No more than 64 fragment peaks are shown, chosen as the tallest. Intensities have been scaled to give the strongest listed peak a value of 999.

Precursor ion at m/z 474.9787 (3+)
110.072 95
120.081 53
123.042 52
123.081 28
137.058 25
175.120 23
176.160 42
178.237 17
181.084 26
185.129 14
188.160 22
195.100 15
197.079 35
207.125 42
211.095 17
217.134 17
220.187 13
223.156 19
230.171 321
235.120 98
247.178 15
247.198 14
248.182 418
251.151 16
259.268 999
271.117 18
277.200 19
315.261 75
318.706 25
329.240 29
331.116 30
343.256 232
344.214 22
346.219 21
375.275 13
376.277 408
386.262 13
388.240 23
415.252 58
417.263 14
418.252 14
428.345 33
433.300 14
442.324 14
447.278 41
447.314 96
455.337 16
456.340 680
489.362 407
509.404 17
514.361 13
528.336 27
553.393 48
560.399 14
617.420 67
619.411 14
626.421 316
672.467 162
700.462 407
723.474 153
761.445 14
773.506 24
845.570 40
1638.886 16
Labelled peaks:
  376.277 y1
  489.362 y2
  626.421 y3
  723.474 y4
  343.256 b1
  456.340 b2
  553.393 b3
  700.462 b4
  315.261 a1
  428.345 a2
  672.467 a4
  207.125 int(PH-CO)
  223.156 int(HL-CO)
  235.120 int(PH)
  251.151 int(HL)
  110.072 immonium H
  120.081 immonium F
  230.171 tag ion
Likeliest peptide: [TMT6plex]-IIPFPHLK[TMT6plex]
Conf.: confident
Molecular formula: C65[13C]8H117N13[15N]2O13
Mass error: -1.5 ppm
Share of listed intensity explained: 59%
Cleavages seen: 7 of 7
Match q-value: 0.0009
Protein match: TPR repeat-containing protein YsoA (ysoA, P94569)
Residues: 10-17
Protein's organism: Bacillus subtilis
Precursor neutral mass: 1421.914 Da

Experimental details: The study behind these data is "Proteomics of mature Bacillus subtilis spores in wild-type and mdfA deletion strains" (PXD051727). The sample derives from Bacillus subtilis PY79. Enzymatic digestion was performed using trypsin. Instrument = Orbitrap Fusion.